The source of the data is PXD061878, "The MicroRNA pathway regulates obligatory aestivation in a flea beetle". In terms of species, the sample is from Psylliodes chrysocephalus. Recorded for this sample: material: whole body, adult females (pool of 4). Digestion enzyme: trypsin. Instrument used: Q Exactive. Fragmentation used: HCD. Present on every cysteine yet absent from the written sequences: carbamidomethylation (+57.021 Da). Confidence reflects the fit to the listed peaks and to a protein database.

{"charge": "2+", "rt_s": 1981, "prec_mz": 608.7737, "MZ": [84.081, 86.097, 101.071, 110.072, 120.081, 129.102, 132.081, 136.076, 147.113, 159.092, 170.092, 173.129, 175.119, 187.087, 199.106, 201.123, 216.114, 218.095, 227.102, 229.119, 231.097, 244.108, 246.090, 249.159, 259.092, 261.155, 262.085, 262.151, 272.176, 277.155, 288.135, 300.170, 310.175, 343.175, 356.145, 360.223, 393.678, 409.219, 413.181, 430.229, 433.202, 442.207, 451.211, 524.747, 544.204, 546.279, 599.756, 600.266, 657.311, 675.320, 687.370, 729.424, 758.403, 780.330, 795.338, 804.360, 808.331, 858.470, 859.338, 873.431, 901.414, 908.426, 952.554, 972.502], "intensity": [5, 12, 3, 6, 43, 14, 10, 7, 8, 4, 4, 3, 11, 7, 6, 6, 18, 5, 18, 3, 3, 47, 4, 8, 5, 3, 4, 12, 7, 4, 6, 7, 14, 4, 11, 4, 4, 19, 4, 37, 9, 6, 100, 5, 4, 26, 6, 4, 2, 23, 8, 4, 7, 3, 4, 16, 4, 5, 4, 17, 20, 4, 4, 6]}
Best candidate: [-17.0265]-QGFPEEHFSR - 0.99
Modifications: cyclisation to pyroglutamate on the N-terminus
Formula: C55H73N15O17
Cleavages seen: 8 of 9
Taxon: Psylliodes chrysocephalus
Measured neutral mass: 1215.533 Da
Order taken from the database: Q1-G2
Peak annotations: y1 175.119, y2 262.151, y3 409.219, y4 546.279, y5 675.320, y6 804.360, y7 901.414, y7^2 451.211, y8^2 524.747, b4 413.181, b7 808.331, y5-H2O 657.311, y6-H2O^2 393.678, y7-H2O^2 442.207, a3 288.135, a7 780.330, int. PE-CO 199.106, int. PE 227.102, int. EE-CO 231.097, int. EE 259.092, int. PEE 356.145, Imm-Q 101.071, Imm-H 110.072, Imm-F 120.081
Looks chimeric with: GWVDAGTVPGEK (2+), giving y1 147.113, b2 244.108, b3 343.175, y4 430.229, y7 687.370, y8 758.403, y9 873.431, y10 972.502